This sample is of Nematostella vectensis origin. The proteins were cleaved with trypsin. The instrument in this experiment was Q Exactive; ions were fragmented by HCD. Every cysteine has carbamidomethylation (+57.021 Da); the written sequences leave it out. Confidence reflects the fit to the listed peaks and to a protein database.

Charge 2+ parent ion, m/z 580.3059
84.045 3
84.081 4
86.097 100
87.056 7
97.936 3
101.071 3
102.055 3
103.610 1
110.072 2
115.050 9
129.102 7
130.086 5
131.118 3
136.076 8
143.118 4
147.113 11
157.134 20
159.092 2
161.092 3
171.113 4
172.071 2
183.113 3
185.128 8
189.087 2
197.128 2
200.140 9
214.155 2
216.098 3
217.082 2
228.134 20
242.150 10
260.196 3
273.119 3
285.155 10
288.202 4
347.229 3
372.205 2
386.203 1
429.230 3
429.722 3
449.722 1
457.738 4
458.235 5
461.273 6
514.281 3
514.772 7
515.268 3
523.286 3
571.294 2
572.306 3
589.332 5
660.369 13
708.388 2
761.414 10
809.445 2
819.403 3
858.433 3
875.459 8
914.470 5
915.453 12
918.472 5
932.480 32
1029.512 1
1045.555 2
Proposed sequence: (carb)-AIGNTAQNSLK
Match confidence: 80%
Next best: anything else - 20%
Precursor neutral mass: 1158.597 Da
Marked peaks:
- 84.05: immonium Q-NH3
- 84.08: immonium K-NH3
- 86.10: immonium L/I
- 87.06: a_1
- 101.07: immonium Q
- 115.05: b_1
- 129.10: y_1-H2O
- 130.09: y_1-NH3
- 143.12: int IG-CO
- 147.11: y_1
- 171.11: int IG
- 172.07: int GN
- 200.14: a_2
- 216.10: int NT
- 228.13: b_2
- 260.20: y_2
- 273.12: int GNT
- 285.16: b_3
- 347.23: y_3
- 372.21: y_7-H2O++
- 386.20: int IGNT
- 429.23: y_8-H2O++
- 429.72: y_8-NH3++
- 457.74: y_9-H2O++
- 458.24: y_9-NH3++
- 461.27: y_4
- 514.28: y_10-H2O++
- 514.77: y_10-NH3++
- 523.29: y_10++
- 572.31: y_5-NH3
- 589.33: y_5
- 660.37: y_6
- 761.41: y_7
- 858.43: y_8-NH3
- 875.46: y_8
- 914.47: y_9-H2O
- 915.45: y_9-NH3
- 932.48: y_9
- 1045.56: y_10